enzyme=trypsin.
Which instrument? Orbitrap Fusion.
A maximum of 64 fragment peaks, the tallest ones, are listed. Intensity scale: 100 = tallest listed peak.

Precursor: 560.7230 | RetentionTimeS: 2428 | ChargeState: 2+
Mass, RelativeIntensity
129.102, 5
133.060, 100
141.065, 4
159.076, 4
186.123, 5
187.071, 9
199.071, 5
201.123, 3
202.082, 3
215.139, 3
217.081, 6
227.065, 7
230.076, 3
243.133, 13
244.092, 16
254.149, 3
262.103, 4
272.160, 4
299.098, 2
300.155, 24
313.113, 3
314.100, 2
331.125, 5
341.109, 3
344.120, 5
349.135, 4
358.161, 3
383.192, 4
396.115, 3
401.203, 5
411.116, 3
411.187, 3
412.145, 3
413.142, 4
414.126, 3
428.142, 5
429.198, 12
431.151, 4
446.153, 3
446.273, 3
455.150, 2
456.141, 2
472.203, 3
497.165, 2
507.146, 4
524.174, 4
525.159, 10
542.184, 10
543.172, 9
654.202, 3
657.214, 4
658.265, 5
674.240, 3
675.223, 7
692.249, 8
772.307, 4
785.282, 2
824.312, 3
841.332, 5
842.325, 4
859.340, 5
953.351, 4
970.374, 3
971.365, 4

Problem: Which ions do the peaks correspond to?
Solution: y1 at 133.060, a2 at 159.076, b2 at 187.071, internal SE-H2O at 199.071, internal NS at 202.082, internal LE-CO at 215.139, internal SE at 217.081, internal DN at 230.076, internal LE at 243.133, y2-H2O at 244.092, y2 at 262.103, a3 at 272.160, b3 at 300.155, y3-H2O at 331.125, internal GGDN at 344.120, y3 at 349.135, internal DLE at 358.161, a4 at 401.203, b4-H2O at 411.187, b4 at 429.198, y4-NH3 at 446.153, b7 at 658.265, y7-H2O at 674.240, y7-NH3 at 675.223, y7 at 692.249, b8 at 772.307, b9-H2O at 841.332, b9 at 859.340, b10-H2O at 970.374, b10-NH3 at 971.365

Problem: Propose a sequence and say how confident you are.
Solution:
1) ADLEGGDNSEN	99%

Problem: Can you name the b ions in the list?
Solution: b2, b3, b4, b7, b8 and b9.

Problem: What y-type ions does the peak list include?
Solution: y1, y2, y3 and y7.

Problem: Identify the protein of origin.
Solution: Large ribosomal subunit protein uL16 (rplP, A0A3E2V8F7, Enterocloster citroniae), residues 135 to 145 (other genes whose proteins hold it: 2).